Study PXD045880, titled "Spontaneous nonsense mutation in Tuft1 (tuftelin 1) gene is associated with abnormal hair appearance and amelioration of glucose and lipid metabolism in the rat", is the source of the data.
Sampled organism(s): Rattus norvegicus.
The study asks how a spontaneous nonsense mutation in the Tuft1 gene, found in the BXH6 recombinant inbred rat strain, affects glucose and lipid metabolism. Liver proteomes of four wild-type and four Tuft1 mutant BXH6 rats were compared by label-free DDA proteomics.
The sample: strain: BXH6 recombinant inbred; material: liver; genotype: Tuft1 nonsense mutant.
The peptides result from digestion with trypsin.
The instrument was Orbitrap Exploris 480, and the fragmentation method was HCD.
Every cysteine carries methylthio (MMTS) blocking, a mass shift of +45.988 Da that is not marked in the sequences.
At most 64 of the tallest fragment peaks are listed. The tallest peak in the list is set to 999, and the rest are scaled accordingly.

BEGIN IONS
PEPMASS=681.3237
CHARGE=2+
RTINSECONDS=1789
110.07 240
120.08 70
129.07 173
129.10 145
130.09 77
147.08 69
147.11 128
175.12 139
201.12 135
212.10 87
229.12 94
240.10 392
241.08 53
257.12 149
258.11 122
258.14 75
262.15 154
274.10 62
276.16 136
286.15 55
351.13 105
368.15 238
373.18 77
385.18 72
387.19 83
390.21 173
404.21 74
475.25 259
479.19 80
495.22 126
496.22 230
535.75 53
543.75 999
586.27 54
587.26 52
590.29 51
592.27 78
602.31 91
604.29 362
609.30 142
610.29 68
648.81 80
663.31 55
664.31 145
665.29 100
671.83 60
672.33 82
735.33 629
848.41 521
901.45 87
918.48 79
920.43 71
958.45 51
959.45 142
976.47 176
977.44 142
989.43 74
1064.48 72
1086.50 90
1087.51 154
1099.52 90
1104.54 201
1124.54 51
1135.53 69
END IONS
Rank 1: EQQQLMEAQEK
Posterior probability: 99%
Other possibilities: none
Modifications: none | Explained intensity: 53% | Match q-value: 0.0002
Ions assigned: y1 +K at 147.11; y2 +E at 276.16; y3 +Q at 404.21; y4 +A at 475.25; y5 +E at 604.29; y6 +M at 735.33; y7 +L at 848.41; y8 +Q at 976.47; y9 +Q at 1104.54; b2 +EQ at 258.11; b9 at 1086.50; y1-H2O at 129.10; y1-NH3 at 130.09; y2-H2O at 258.14; y3-NH3 at 387.19; y5-NH3 at 587.26; y8-NH3 at 959.45; y9-NH3 at 1087.51; b2-H2O at 240.10; b2-NH3 at 241.08; b3-H2O at 368.15; b4-H2O at 496.22; b5-H2O at 609.30; b5-NH3 at 610.29; p-H2O²⁺ at 672.33; QQ internal at 257.12; QQQ internal at 385.18